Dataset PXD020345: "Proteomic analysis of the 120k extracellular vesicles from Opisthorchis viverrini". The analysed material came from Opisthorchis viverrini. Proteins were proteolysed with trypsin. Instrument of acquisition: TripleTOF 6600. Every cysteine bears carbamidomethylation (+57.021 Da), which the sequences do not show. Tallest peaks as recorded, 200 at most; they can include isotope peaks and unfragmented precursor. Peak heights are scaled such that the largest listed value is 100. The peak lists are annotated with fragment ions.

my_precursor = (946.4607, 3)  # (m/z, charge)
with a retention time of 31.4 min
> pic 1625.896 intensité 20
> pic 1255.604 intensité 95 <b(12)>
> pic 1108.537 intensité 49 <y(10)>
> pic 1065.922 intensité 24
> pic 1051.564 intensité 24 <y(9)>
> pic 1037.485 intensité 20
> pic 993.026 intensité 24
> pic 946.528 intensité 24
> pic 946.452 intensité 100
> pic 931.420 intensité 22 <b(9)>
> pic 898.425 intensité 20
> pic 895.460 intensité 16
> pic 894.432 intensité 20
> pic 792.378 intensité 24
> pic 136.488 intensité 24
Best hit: ISAEEKDGTPVQPTEFGYELVDISGR
Probability: 0.60